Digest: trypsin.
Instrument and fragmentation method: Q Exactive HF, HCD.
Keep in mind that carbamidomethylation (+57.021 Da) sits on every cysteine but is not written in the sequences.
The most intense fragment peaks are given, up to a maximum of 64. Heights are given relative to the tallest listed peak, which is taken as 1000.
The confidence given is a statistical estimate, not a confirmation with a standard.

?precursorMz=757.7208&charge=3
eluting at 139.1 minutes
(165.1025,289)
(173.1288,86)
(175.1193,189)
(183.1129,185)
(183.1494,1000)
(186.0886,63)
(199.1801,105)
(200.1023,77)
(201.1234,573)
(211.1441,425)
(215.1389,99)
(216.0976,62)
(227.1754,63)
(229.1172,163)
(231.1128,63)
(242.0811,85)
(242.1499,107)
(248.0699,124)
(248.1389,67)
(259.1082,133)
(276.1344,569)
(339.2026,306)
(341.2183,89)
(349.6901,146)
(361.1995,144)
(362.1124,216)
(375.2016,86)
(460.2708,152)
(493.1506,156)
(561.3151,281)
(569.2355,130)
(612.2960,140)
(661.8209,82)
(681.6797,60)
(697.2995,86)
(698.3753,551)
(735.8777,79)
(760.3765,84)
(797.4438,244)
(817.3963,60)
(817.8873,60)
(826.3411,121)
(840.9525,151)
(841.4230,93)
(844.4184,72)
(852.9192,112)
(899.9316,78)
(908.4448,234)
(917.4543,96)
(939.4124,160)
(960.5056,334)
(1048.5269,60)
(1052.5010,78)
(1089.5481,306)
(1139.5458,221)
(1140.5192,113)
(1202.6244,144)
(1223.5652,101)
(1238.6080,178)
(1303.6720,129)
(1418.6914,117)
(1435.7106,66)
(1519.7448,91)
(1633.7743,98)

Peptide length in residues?
Residues: 19.

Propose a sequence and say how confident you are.
1. EVPIQANTDTLEYVHTVWR | 99%

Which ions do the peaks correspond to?
175.1193 (y1) | 201.1234 (a2) | 229.1172 (b2) | 339.2026 (internal PIQ) | 349.6901 (y5++) | 361.1995 (y2) | 460.2708 (y3) | 561.3151 (y4) | 681.6797 (y17+++) | 698.3753 (y5) | 760.3765 (y12++) | 797.4438 (y6) | 817.3963 (y13++) | 844.4184 (y14-NH3++) | 852.9192 (y14++) | 908.4448 (y15-NH3++) | 960.5056 (y7) | 1052.5010 (b10-NH3) | 1089.5481 (y8) | 1202.6244 (y9) | 1303.6720 (y10) | 1418.6914 (y11) | 1519.7448 (y12) | 1633.7743 (y13)